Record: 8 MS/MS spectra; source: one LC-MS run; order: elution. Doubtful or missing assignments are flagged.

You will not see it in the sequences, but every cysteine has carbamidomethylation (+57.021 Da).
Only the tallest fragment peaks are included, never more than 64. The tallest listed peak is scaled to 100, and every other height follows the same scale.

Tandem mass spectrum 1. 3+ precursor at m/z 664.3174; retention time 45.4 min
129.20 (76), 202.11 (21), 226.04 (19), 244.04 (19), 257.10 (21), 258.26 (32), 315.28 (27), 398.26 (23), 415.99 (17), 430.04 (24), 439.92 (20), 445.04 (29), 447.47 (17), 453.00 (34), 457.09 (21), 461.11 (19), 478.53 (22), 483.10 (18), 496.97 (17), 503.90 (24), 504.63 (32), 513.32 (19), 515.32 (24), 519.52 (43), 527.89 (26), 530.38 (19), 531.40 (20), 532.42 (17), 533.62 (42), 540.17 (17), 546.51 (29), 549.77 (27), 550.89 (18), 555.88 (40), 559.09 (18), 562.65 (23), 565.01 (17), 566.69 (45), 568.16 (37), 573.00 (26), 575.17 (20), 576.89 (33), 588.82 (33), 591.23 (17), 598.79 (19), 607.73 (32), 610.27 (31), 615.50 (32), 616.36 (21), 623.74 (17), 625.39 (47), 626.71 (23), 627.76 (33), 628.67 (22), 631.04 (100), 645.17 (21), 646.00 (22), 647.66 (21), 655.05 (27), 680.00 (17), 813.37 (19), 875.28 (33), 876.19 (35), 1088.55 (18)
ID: KISNIDADDDKEENEQK
Confidence in the match: fairly confident
Species: Saccharomyces cerevisiae
Marked peaks:
ion	m/z
y1-H2O	129.20
y2-H2O	257.10
y7++	453.00
y9++	568.16
y10++	625.39
y15++	875.28

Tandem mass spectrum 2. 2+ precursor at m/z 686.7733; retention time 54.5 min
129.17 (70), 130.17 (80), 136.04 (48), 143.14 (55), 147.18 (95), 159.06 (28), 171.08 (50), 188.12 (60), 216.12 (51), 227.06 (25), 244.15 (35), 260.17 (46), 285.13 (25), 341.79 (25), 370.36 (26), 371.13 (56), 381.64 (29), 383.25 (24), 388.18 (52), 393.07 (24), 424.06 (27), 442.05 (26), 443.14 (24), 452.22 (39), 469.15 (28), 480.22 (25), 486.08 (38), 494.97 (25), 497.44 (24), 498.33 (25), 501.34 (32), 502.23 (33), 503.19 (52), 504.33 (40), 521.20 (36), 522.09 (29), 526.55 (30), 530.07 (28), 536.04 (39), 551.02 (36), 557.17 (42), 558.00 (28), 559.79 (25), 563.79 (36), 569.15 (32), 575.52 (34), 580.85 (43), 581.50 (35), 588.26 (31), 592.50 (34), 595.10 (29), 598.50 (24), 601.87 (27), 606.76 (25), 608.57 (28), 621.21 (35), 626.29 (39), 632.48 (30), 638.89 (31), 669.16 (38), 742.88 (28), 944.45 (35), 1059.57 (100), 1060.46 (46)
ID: NTDS[Phospho]DQEDQIK
Confidence in the match: fairly confident
Species: Saccharomyces cerevisiae
Marked peaks:
ion	m/z
y1-H2O	129.17
y1	147.18
a2	188.12
b2	216.12
y2	260.17
y3-H2O	370.36
y3	388.18
b4-H2O	480.22
b4	498.33
y4	503.19
b5-H2O	595.10
y5	632.48
y8-H3PO4	944.45
y9-H3PO4	1059.57
y9-H3PO4 13C	1060.46

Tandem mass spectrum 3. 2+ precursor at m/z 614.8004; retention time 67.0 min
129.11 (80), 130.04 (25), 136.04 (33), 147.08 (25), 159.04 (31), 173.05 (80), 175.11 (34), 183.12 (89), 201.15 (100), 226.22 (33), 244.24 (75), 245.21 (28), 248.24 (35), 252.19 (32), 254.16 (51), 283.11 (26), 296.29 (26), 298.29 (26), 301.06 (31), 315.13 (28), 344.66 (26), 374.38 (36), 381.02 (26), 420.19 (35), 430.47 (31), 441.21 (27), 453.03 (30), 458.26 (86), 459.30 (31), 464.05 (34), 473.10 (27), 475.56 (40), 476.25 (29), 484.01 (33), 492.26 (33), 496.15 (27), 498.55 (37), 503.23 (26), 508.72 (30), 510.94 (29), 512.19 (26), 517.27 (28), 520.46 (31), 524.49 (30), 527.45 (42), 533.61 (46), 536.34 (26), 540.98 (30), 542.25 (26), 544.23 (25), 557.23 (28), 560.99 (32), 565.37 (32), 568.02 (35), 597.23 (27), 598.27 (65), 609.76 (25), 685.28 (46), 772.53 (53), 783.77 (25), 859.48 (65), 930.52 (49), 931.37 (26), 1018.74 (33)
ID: LSASSSAS[Phospho]PITK
Confidence in the match: fairly confident
Species: Saccharomyces cerevisiae
Marked peaks:
ion	m/z
y1-H2O	129.11
y1	147.08
a2	173.05
b2-H2O	183.12
b2	201.15
a3	244.24
y2	248.24
b3-H2O	254.16
y4-NH3	441.21
y4	458.26
y4 13C	459.30
y5-H3PO4	527.45
y6-H3PO4	598.27
y7-H3PO4	685.28
y8-H3PO4	772.53
y9-H3PO4	859.48
y10-H3PO4	930.52
y10-H3PO4 13C	931.37

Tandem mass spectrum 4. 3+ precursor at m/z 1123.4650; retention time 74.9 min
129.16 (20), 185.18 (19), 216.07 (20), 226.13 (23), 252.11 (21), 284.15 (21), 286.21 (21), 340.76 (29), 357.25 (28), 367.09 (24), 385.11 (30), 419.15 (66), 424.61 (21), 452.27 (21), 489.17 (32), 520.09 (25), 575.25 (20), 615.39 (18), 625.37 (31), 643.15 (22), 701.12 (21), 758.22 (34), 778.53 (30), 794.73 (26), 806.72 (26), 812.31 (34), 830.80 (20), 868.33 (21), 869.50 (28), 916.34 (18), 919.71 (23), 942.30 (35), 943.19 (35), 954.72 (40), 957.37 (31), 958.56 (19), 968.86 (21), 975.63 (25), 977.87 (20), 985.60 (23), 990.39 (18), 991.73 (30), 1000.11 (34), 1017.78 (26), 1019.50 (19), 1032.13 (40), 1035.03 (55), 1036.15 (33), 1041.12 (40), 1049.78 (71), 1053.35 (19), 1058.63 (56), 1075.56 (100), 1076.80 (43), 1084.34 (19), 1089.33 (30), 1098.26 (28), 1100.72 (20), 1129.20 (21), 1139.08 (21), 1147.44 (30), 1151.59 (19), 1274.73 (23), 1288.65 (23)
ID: DFRHSDSY[Phospho]S[Phospho]ENETNHTNVPISSTGGTNNK
Confidence in the match: doubtful
Other possibilities: DFRHSDS[Phospho]YS[Phospho]ENETNHTNVPISSTGGTNNK (doubtful); DFRHSDSYS[Phospho]ENET[Phospho]NHTNVPISSTGGTNNK (doubtful); DFRHSDS[Phospho]Y[Phospho]SENETNHTNVPISSTGGTNNK (doubtful)
Too few site-determining ions to place the modification firmly.
Marked peaks (top candidate):
ion	m/z
y1-H2O	129.16
y3-H2O	357.25
b3	419.15
b5-H2O	625.37
b5	643.15
b11-H3PO4++	701.12
b6	758.22
y8	778.53
b15++	990.39
b16-H3PO4++	991.73
b16++	1041.12
y11	1075.56
b17++ or b18-H3PO4++	1098.26
b18++ or b19-H3PO4++	1147.44
y13	1288.65

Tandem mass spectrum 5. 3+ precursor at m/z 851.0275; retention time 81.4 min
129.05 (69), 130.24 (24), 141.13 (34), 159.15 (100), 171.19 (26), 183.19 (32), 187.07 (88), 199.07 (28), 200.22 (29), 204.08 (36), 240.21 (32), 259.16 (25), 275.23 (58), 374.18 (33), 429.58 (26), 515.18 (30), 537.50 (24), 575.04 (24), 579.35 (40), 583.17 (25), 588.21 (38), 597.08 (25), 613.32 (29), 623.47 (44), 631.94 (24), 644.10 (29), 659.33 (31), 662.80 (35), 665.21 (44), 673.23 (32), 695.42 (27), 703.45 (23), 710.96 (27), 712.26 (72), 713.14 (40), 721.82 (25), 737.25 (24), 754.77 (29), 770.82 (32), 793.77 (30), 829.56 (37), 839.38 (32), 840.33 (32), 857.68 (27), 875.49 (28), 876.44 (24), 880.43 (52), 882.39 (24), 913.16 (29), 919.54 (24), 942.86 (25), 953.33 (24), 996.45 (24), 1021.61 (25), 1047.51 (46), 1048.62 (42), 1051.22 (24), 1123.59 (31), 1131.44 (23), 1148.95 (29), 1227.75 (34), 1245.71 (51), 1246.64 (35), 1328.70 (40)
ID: DAQGEES[Phospho]TINT[Phospho]PTGDESGEVVKK
Confidence in the match: tentative
Other possibilities: DAQGEEST[Phospho]INT[Phospho]PTGDESGEVVKK (doubtful)
Too few site-determining ions to place the modification firmly.
Species: Saccharomyces cerevisiae
Marked peaks (top candidate):
ion	m/z
y1-H2O	129.05
a2	159.15
b2	187.07
y2	275.23
y3	374.18
y11++	575.04
y12++	623.47
y6	659.33
y14++	770.82
y8	875.49
y10	1047.51
y12	1245.71
y12 13C	1246.64

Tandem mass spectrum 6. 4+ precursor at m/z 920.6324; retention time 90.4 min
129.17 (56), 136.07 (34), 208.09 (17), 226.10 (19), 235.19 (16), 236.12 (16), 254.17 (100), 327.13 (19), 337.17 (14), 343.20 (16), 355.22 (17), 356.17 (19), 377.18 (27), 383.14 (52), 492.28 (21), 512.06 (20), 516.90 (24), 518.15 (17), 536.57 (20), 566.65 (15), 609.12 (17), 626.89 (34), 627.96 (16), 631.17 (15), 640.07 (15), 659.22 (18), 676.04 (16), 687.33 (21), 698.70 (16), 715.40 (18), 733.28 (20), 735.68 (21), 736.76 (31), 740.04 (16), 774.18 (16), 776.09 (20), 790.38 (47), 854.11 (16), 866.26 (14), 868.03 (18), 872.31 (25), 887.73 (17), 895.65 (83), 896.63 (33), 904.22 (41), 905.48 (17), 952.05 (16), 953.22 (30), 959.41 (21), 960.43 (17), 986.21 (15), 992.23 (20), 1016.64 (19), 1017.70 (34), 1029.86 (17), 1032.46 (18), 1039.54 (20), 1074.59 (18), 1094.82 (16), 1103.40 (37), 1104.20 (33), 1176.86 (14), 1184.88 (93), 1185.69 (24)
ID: S[Phospho]S[Phospho]DEEDFNDIYGDDKPTTTEEVKKEEEQNK
Confidence in the match: fairly confident
Species: Saccharomyces cerevisiae
Marked peaks:
ion	m/z
y1-H2O	129.17
imm Y	136.07
y8++	516.90
y20+++	790.38
y22+++	866.26
b7-H3PO4	872.31
y15++	895.65
y7 or y23+++	904.22
y24+++	953.22
y16++	959.41
y8	1032.46
y18++	1074.59
y19++	1103.40
y20++	1184.88

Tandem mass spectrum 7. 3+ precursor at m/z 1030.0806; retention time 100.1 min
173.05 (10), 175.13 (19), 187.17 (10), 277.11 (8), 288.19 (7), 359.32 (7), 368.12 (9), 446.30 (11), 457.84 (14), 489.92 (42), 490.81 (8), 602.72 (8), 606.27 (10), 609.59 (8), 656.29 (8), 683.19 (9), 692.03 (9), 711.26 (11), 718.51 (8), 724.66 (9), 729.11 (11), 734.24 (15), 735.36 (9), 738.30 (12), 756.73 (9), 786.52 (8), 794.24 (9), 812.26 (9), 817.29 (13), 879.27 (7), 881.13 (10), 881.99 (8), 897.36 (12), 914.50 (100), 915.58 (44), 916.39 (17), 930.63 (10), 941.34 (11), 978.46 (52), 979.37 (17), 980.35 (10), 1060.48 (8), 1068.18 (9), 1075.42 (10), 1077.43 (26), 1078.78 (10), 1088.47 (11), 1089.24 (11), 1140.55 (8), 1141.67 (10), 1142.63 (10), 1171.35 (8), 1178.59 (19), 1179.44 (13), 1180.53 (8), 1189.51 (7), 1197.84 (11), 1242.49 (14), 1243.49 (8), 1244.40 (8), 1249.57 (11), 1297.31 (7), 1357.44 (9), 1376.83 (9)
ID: MSDEEHTFETADAGSS[Phospho]ATYPM[Oxidation]QCSALR
Confidence in the match: doubtful
Other possibilities: MSDEEHTFETADAGS[Phospho]SATYPM[Oxidation]QCSALR (doubtful); MS[Phospho]DEEHTFETADAGSSATYPM[Oxidation]QCSALR (doubtful); MSDEEHT[Phospho]FETADAGSSATYPM[Oxidation]QCSALR (doubtful)
Too few site-determining ions to place the modification firmly.
Species: Saccharomyces cerevisiae
Marked peaks (top candidate):
ion	m/z
y1	175.13
y2	288.19
y3	359.32
y4	446.30
y8++	489.92
y5	606.27
y12-H3PO4++	692.03
b6-H2O	711.26
b6	729.11
y6	734.24
y6 13C	735.36
b7-H2O	812.26
b16-H2O++	879.27
y17++	941.34
y8	978.46
y8 13C	979.37
b9-H2O	1088.47
b10-H2O	1189.51
y10	1242.49
y10 13C	1243.49

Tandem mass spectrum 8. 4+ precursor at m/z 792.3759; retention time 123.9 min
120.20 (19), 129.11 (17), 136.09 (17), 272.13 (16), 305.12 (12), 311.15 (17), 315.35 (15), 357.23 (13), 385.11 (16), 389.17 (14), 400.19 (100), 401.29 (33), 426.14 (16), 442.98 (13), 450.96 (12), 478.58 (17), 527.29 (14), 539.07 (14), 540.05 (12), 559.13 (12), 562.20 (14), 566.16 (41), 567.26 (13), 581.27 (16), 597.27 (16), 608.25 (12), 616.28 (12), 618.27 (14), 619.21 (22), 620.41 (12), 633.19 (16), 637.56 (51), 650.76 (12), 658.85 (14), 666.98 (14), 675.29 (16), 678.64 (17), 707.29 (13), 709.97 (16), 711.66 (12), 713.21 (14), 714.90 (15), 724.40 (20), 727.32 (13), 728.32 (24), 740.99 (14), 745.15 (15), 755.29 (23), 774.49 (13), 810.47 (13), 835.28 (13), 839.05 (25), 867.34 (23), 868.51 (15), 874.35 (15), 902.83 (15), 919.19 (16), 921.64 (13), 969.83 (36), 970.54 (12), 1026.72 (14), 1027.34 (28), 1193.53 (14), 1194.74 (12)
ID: RLS[Phospho]SLSEFNDPFSNAEVYYGPPTDPRK
Confidence in the match: tentative
Other possibilities: RLSS[Phospho]LSEFNDPFSNAEVYYGPPTDPRK (tentative)
Too few site-determining ions to place the modification firmly.
Species: Saccharomyces cerevisiae
Marked peaks (top candidate):
ion	m/z
imm F	120.20
a1 or y1-H2O	129.11
imm Y	136.09
y6++	357.23
y3	400.19
y3 13C	401.29
b10-H3PO4++	566.16
y10++	597.27
y5	616.28
b5-H2O	619.21
b5	637.56
b6-NH3	707.29
y6	713.21
b6	724.40
y7	810.47
b7-H2O	835.28
y8	867.34
y8 13C	868.51
y17++	969.83
y18++	1027.34
y10	1193.53

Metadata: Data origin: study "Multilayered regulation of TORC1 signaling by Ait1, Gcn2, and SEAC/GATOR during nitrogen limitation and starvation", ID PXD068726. Source organism: Saccharomyces cerevisiae. Proteins reduced/alkylated (TCEP, iodoacetamide), digested with LysC then trypsin, C18 desalted, phosphopeptides enriched with Ti(IV)-IMAC (flow-through kept for total protein); label-free LC-MS/MS on Orbitrap Fusion Lumos. The protease used was trypsin. Instrument of acquisition: Orbitrap Fusion Lumos. MS2 resolution: low (0.5 m/z tolerance).